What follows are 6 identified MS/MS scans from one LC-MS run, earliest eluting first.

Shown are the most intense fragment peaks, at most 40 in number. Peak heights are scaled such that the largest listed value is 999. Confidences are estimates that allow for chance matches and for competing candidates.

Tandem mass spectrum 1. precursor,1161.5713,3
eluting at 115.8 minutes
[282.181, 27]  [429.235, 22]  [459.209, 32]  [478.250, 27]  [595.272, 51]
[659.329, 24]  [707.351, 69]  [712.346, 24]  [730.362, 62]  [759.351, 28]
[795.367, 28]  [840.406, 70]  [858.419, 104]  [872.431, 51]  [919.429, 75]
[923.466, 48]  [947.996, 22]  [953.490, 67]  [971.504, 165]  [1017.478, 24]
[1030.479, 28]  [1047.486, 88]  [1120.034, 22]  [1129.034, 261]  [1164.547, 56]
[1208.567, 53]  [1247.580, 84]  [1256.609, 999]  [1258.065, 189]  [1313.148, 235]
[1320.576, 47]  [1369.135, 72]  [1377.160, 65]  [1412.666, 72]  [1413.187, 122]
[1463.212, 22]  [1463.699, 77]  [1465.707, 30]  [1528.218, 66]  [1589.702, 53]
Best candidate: VSLEETAQLPSAPQGSRAAPTAASDQPDSAATTEK - fairly confident
Share of listed intensity explained: 77% | Species: Homo sapiens
Marked peaks:
[282.181, 27] [b3-H2O]  [429.235, 22] [b4]  [459.209, 32] [internal SLEE]  [478.250, 27] [y4]  [595.272, 51] [?]
[659.329, 24] [b6]  [707.351, 69] [y7]  [712.346, 24] [b7-H2O]  [730.362, 62] [b7]  [759.351, 28] [?]
[795.367, 28] [y16^2+]  [840.406, 70] [b8-H2O]  [858.419, 104] [b8]  [872.431, 51] [?]  [919.429, 75] [y9]
[923.466, 48] [?]  [947.996, 22] [?]  [953.490, 67] [b9-H2O]  [971.504, 165] [b9]  [1017.478, 24] [?]
[1030.479, 28] [y10-NH3]  [1047.486, 88] [y10]  [1120.034, 22] [y23-H2O^2+]  [1129.034, 261] [y23^2+]  [1164.547, 56] [y24^2+]
[1208.567, 53] [?]  [1247.580, 84] [y26-H2O^2+]  [1256.609, 999] [y26^2+]  [1258.065, 189] [?]  [1313.148, 235] [y27^2+]
[1320.576, 47] [y13]  [1369.135, 72] [?]  [1377.160, 65] [y28^2+]  [1412.666, 72] [y29^2+]  [1413.187, 122] [?]
[1463.212, 22] [y30^2+]  [1463.699, 77] [?]  [1465.707, 30] [?]  [1528.218, 66] [?]  [1589.702, 53] [y16]

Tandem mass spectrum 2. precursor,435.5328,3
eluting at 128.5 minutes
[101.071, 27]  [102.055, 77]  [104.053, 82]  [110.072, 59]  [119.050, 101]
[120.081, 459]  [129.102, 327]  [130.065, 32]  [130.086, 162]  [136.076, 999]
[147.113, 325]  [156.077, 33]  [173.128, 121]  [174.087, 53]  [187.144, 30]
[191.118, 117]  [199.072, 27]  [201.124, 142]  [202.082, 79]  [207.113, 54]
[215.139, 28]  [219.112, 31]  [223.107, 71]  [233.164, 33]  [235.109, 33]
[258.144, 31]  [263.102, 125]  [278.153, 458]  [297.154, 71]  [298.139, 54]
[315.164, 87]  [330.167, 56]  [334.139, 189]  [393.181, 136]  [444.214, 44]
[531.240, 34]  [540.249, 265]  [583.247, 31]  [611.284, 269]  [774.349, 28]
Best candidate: NSLESYAFN[+0.9840]MK - confident
Share of listed intensity explained: 90% | Species: Homo sapiens
Marked peaks:
[101.071, 27] [?]  [102.055, 77] [imm E]  [104.053, 82] [imm M]  [110.072, 59] [?]  [119.050, 101] [?]
[120.081, 459] [imm F]  [129.102, 327] [y1-H2O]  [130.065, 32] [?]  [130.086, 162] [y1-NH3]  [136.076, 999] [imm Y]
[147.113, 325] [y1]  [156.077, 33] [?]  [173.128, 121] [internal SL-CO]  [174.087, 53] [a2]  [187.144, 30] [?]
[191.118, 117] [internal AF-CO]  [199.072, 27] [?]  [201.124, 142] [internal SL]  [202.082, 79] [b2]  [207.113, 54] [internal YA-CO]
[215.139, 28] [?]  [219.112, 31] [internal AF]  [223.107, 71] [?]  [233.164, 33] [?]  [235.109, 33] [internal YA]
[258.144, 31] [?]  [263.102, 125] [internal FN[+0.9840]]  [278.153, 458] [y2]  [297.154, 71] [b3-H2O]  [298.139, 54] [b3-NH3]
[315.164, 87] [b3]  [330.167, 56] [internal SLE]  [334.139, 189] [internal AFN[+0.9840]]  [393.181, 136] [y3]  [444.214, 44] [?]
[531.240, 34] [b5]  [540.249, 265] [y4]  [583.247, 31] [?]  [611.284, 269] [y5]  [774.349, 28] [y6]

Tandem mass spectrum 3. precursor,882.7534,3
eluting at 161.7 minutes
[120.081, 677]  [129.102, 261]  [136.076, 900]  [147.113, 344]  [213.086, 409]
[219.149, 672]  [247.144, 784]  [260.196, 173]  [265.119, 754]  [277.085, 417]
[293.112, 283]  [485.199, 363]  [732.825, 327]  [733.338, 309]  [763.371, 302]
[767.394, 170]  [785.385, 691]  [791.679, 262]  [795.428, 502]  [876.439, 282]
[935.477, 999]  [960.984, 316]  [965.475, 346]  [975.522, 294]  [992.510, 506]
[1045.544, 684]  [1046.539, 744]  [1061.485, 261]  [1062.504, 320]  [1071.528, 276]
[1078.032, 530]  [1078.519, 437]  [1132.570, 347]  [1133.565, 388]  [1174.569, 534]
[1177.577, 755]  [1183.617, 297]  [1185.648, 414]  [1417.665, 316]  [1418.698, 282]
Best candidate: YEPDSANPDALQC[+57.0215]PIVLC[+57.0215]GWRGK - fairly confident
Share of listed intensity explained: 41% | Species: Homo sapiens
Marked peaks:
[120.081, 677] [?]  [129.102, 261] [y1-H2O]  [136.076, 900] [imm Y]  [147.113, 344] [y1]  [213.086, 409] [?]
[219.149, 672] [?]  [247.144, 784] [?]  [260.196, 173] [?]  [265.119, 754] [a2]  [277.085, 417] [?]
[293.112, 283] [b2]  [485.199, 363] [internal PDSAN]  [732.825, 327] [?]  [733.338, 309] [?]  [763.371, 302] [y6]
[767.394, 170] [?]  [785.385, 691] [y21^3+]  [791.679, 262] [?]  [795.428, 502] [?]  [876.439, 282] [y7]
[935.477, 999] [y16^2+]  [960.984, 316] [?]  [965.475, 346] [?]  [975.522, 294] [y8]  [992.510, 506] [y17^2+]
[1045.544, 684] [?]  [1046.539, 744] [?]  [1061.485, 261] [?]  [1062.504, 320] [?]  [1071.528, 276] [y19^2+]
[1078.032, 530] [?]  [1078.519, 437] [?]  [1132.570, 347] [?]  [1133.565, 388] [?]  [1174.569, 534] [?]
[1177.577, 755] [y21^2+]  [1183.617, 297] [?]  [1185.648, 414] [y10]  [1417.665, 316] [?]  [1418.698, 282] [?]

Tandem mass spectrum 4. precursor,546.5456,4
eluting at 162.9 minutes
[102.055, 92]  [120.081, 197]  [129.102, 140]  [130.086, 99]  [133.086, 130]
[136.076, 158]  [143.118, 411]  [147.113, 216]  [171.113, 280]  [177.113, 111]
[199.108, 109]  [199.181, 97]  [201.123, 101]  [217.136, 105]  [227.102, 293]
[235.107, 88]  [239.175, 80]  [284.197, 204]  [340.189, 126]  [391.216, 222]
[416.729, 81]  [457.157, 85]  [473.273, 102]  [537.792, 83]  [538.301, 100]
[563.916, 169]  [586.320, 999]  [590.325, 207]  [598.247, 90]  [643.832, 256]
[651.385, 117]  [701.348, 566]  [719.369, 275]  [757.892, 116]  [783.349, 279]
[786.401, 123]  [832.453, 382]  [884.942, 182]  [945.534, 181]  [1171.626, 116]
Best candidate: IGIIGGTGLDDPEILEGRTEK - confident
Share of listed intensity explained: 78% | Species: Homo sapiens
Marked peaks:
[102.055, 92] [imm E]  [120.081, 197] [?]  [129.102, 140] [y1-H2O]  [130.086, 99] [y1-NH3]  [133.086, 130] [?]
[136.076, 158] [?]  [143.118, 411] [a2]  [147.113, 216] [y1]  [171.113, 280] [b2]  [177.113, 111] [?]
[199.108, 109] [internal PE-CO]  [199.181, 97] [?]  [201.123, 101] [?]  [217.136, 105] [?]  [227.102, 293] [internal PE]
[235.107, 88] [?]  [239.175, 80] [?]  [284.197, 204] [b3]  [340.189, 126] [internal PEI]  [391.216, 222] [y10^3+]
[416.729, 81] [y7^2+]  [457.157, 85] [internal DDPE]  [473.273, 102] [y8^2+]  [537.792, 83] [y9^2+]  [538.301, 100] [?]
[563.916, 169] [?]  [586.320, 999] [y10^2+]  [590.325, 207] [y5]  [598.247, 90] [?]  [643.832, 256] [y11^2+]
[651.385, 117] [b8-H2O]  [701.348, 566] [y12^2+]  [719.369, 275] [y6]  [757.892, 116] [y13^2+]  [783.349, 279] [?]
[786.401, 123] [y14^2+]  [832.453, 382] [y7]  [884.942, 182] [y17-H2O^2+]  [945.534, 181] [y8]  [1171.626, 116] [y10]

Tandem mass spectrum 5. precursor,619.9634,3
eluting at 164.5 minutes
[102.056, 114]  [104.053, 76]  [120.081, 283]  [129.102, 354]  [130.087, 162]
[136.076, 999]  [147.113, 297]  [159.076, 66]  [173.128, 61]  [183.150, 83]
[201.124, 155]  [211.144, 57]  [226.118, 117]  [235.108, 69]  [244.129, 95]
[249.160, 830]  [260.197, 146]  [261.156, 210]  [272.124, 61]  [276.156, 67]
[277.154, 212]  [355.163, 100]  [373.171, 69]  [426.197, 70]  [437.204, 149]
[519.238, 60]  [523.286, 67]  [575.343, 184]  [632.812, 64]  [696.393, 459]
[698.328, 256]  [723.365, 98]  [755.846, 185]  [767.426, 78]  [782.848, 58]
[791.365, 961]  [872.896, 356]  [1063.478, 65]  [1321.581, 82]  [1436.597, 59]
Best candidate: LYAN[+0.9840]MFERLAEEENK - confident
Share of listed intensity explained: 72% | Species: Homo sapiens
Marked peaks:
[102.056, 114] [imm E]  [104.053, 76] [imm M]  [120.081, 283] [imm F]  [129.102, 354] [y1-H2O]  [130.087, 162] [y1-NH3]
[136.076, 999] [imm Y]  [147.113, 297] [y1]  [159.076, 66] [?]  [173.128, 61] [?]  [183.150, 83] [?]
[201.124, 155] [?]  [211.144, 57] [?]  [226.118, 117] [?]  [235.108, 69] [internal YA]  [244.129, 95] [y2-NH3]
[249.160, 830] [a2]  [260.197, 146] [?]  [261.156, 210] [y2]  [272.124, 61] [?]  [276.156, 67] [?]
[277.154, 212] [b2]  [355.163, 100] [?]  [373.171, 69] [y3-NH3]  [426.197, 70] [?]  [437.204, 149] [?]
[519.238, 60] [y4]  [523.286, 67] [?]  [575.343, 184] [?]  [632.812, 64] [y10^2+]  [696.393, 459] [?]
[698.328, 256] [y11^2+]  [723.365, 98] [?]  [755.846, 185] [y12^2+]  [767.426, 78] [?]  [782.848, 58] [y13-NH3^2+]
[791.365, 961] [y13^2+]  [872.896, 356] [y14^2+]  [1063.478, 65] [?]  [1321.581, 82] [?]  [1436.597, 59] [?]

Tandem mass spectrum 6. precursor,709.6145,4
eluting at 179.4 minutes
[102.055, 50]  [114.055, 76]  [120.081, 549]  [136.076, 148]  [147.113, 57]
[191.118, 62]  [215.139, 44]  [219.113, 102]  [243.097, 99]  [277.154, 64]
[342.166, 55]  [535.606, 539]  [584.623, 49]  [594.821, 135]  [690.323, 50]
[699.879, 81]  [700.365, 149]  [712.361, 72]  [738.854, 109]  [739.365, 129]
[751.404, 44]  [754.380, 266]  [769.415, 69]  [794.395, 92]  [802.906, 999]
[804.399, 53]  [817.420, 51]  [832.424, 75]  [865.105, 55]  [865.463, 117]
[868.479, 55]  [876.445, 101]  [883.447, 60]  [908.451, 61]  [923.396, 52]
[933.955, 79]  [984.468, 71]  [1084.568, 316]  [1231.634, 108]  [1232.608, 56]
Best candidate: [+43.0058]-AQVLRGTVTDFPGFDERADAETLRK - fairly confident
Share of listed intensity explained: 65% | Species: Homo sapiens
Marked peaks:
[102.055, 50] [imm E]  [114.055, 76] [?]  [120.081, 549] [imm F]  [136.076, 148] [?]  [147.113, 57] [y1]
[191.118, 62] [?]  [215.139, 44] [internal TL]  [219.113, 102] [?]  [243.097, 99] [?]  [277.154, 64] [?]
[342.166, 55] [?]  [535.606, 539] [y14^3+]  [584.623, 49] [y15^3+]  [594.821, 135] [y10^2+]  [690.323, 50] [?]
[699.879, 81] [?]  [700.365, 149] [?]  [712.361, 72] [?]  [738.854, 109] [?]  [739.365, 129] [?]
[751.404, 44] [?]  [754.380, 266] [y13^2+]  [769.415, 69] [?]  [794.395, 92] [y21^3+]  [802.906, 999] [y14^2+]
[804.399, 53] [?]  [817.420, 51] [?]  [832.424, 75] [?]  [865.105, 55] [y23^3+]  [865.463, 117] [?]
[868.479, 55] [?]  [876.445, 101] [y15^2+]  [883.447, 60] [?]  [908.451, 61] [?]  [923.396, 52] [?]
[933.955, 79] [y16^2+]  [984.468, 71] [y17^2+]  [1084.568, 316] [b10]  [1231.634, 108] [b11]  [1232.608, 56] [?]

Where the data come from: Sample organism: Homo sapiens. Sample conditions: material: colorectal tissue, microdissected cells (FFPE); clinical group: cancer. Protease for the digest: trypsin. For these spectra the fragmentation method was HCD.